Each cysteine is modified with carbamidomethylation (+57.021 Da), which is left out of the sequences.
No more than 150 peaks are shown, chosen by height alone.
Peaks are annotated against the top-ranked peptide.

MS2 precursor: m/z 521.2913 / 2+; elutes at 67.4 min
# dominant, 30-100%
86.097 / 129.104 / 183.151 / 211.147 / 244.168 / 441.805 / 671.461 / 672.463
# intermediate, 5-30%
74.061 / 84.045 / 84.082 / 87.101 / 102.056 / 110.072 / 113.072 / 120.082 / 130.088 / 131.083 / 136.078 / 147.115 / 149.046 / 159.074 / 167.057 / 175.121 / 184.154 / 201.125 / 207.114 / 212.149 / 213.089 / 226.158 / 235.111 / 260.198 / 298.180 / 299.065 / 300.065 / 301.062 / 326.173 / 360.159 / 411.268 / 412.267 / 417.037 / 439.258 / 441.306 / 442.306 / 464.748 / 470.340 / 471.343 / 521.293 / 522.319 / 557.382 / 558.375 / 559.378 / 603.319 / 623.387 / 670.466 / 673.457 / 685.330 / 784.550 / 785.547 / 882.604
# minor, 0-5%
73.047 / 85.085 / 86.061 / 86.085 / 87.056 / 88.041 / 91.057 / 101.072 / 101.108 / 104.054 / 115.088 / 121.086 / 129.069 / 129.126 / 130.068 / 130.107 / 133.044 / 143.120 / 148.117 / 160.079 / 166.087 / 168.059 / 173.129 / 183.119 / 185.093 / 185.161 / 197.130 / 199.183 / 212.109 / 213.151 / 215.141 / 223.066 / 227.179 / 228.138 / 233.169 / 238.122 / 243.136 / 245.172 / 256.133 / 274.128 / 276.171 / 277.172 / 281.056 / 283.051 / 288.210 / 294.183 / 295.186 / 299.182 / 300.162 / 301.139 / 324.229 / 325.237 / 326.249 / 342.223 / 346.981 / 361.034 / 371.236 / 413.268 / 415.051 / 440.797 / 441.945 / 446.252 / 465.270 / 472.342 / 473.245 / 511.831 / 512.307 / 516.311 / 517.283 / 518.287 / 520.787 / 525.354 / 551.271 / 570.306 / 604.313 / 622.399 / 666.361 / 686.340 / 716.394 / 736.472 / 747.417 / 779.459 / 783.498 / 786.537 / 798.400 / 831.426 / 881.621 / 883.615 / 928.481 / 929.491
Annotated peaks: 147.115 = y1; 244.168 = y2; 603.319 = y5; 716.394 = y6; 831.426 = y7; 928.481 = y8; 464.748 = y8^2; 211.147 = b2; 326.173 = b3; 439.258 = b4; 798.400 = b7; 129.104 = y1-H2O; 130.088 = y1-NH3; 226.158 = y2-H2O; 183.151 = a2; 298.180 = a3; 360.159 = int PFD; 473.245 = int DIPF; 84.082 = imm K-NH3; 86.097 = imm L/I; 88.041 = imm D; 101.108 = imm K; 120.082 = imm F; 85.085 = imm K-NH3 13C; 87.101 = imm L/I 13C; 121.086 = imm F 13C; 148.117 = y1 13C; 245.172 = y2 13C; 299.182 = a3 13C; 929.491 = y8 13C
Matches:
1. LPDIPFDPK, probability 99%
PTMs: none | Theoretical neutral mass: 1040.5542 Da | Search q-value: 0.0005 | Protein match: RNA polymerase II-associated factor 1 homolog (PAF1, Q8N7H5) | Neutral mass: 1040.568 Da | Cleavage: one end was not made by the enzyme | Order not fixed by the main ion series: P5-D7

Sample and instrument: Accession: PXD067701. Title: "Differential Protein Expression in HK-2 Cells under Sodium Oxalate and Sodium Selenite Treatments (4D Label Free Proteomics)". The sample was obtained from Homo sapiens. Sample details: strain: HK-2; material: cells. The digest was prepared with trypsin. The fragmentation method was HCD, and the measurements were made on Q Exactive.